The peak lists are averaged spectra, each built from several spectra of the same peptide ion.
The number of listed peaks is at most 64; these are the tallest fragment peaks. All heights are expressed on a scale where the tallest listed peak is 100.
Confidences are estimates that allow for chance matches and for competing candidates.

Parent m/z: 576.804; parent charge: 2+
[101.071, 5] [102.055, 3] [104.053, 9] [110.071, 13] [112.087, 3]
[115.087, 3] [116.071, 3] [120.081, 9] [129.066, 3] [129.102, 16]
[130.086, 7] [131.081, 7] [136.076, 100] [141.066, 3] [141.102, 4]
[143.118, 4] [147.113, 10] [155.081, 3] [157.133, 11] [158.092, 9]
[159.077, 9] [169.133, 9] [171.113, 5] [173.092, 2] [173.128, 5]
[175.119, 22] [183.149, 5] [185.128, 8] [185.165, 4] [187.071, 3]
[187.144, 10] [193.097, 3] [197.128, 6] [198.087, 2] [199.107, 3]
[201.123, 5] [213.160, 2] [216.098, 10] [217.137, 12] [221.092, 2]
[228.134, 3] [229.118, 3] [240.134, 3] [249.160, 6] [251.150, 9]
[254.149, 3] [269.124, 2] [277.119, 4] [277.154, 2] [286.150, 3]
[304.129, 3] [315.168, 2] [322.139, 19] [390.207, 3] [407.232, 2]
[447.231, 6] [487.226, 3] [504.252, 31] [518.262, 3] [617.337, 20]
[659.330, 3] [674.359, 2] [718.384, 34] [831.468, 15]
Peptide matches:
#1 TGYLTLGGSQR (high, 99%)
Modifications: none
Theoretical neutral mass: 1151.5935 Da
Matched intensity: 64%
Cleavages seen: 8 of 10
Fragment matches: y1 (175.12), y3 (390.21), y4 (447.23), y5 (504.25), y6 (617.34), y7 (718.38), y8 (831.47), b2 (159.08), b3 (322.14), y1-NH3 (158.09), y2-NH3 (286.15), y5-NH3 (487.23), y8-H2O^2 (407.23), b2-H2O (141.07), b3-H2O (304.13), b5-H2O (518.26), a2 (131.08), internal LG-CO (143.12), internal LG (171.11), internal GY-CO (193.10), internal SQ-H2O (198.09), internal SQ (216.10), internal GY (221.09), internal LGG (228.13), internal YL-CO (249.16), internal YL (277.15), internal LGGS (315.17), immonium Q (101.07), immonium R-NH3 (112.09), immonium Y (136.08)

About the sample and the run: Organism(s): Escherichia coli. Peptide fragmentation: HCD.